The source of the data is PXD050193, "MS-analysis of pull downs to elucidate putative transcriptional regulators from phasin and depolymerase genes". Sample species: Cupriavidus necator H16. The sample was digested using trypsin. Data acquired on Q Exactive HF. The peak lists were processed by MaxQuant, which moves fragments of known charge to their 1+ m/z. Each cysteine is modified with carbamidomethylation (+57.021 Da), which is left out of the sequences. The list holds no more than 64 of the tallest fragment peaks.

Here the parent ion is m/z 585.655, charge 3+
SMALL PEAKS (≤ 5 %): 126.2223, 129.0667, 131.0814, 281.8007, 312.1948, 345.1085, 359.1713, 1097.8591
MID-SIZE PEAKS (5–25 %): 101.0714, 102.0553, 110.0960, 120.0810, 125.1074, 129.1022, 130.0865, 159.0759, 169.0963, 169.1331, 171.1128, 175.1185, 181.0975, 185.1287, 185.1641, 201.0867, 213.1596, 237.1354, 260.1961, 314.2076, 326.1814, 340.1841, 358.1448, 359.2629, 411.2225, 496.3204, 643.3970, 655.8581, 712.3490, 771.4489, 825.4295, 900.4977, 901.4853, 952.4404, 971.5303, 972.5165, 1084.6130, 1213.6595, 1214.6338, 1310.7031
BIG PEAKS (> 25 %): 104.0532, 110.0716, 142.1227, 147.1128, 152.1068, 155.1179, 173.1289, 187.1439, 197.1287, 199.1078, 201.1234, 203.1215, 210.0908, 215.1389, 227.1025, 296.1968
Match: LTVMPEIAEQFHVLK (confidence 99%)
Chemical formula: C81H131N19O22S
Explained intensity: 72%
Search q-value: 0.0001
From protein: ATP synthase subunit delta (atpH, Q0K5M4)
Residues: 89-103
Taxon: Cupriavidus necator
Precursor neutral mass: 1753.943 Da
Peak annotations: Imm-Q 101.0714; Imm-E 102.0553; Imm-M 104.0532; Imm-H 110.0716; Imm-F 120.0810; y(1)-H2O 129.1022; y(1)-NH3 130.0865; y(1) 147.1128; TV-CO internal 173.1289; IA internal 185.1287; VL-CO internal 185.1641; a(2) 187.1439; b(2)-H2O 197.1287; PE-CO internal 199.1078; AE internal 201.0867; TV internal 201.1234; VL internal 213.1596; b(2) 215.1389; PE internal 227.1025; HV internal 237.1354; y(2) 260.1961; b(3)-H2O 296.1968; b(3) 314.2076; PEI internal 340.1841; MPE internal 358.1448; y(3) 359.2629; PEIA internal 411.2225; y(4) 496.3204; y(5) 643.3970; y(11)^2 655.8581; y(6) 771.4489; y(7) 900.4977; y(8) 971.5303; y(9) 1084.6130; y(10) 1213.6595; y(11) 1310.7031